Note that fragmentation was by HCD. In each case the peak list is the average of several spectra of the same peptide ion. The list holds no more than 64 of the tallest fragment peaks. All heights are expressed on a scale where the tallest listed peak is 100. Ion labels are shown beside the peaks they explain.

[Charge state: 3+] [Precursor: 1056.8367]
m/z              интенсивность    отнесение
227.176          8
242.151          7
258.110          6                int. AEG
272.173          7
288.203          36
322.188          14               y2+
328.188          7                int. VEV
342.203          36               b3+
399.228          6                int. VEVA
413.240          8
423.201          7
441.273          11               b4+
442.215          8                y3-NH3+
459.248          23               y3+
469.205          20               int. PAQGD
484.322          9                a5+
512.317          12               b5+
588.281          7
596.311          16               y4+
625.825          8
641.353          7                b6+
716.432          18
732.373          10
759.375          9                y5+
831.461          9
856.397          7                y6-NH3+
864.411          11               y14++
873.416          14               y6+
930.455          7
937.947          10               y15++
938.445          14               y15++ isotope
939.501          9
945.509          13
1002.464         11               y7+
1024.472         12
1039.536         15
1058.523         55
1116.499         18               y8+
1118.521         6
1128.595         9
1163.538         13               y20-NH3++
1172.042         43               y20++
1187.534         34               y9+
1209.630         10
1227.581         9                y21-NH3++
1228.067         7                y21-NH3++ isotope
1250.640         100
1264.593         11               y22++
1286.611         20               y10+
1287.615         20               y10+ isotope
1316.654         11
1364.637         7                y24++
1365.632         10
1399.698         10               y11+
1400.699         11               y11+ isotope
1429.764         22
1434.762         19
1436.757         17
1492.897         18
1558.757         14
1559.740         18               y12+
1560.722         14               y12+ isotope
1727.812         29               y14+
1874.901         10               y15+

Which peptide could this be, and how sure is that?
LVEVAEGQPAQGDFPAC(cam)LVANENYHHFR
Assignment confidence: 0.99
Could also be: none in contention

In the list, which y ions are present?
y2, y3, y4, y5, y6, y7, y8, y9, y10, y11, y12, y14, y15, y20, y22 and y24.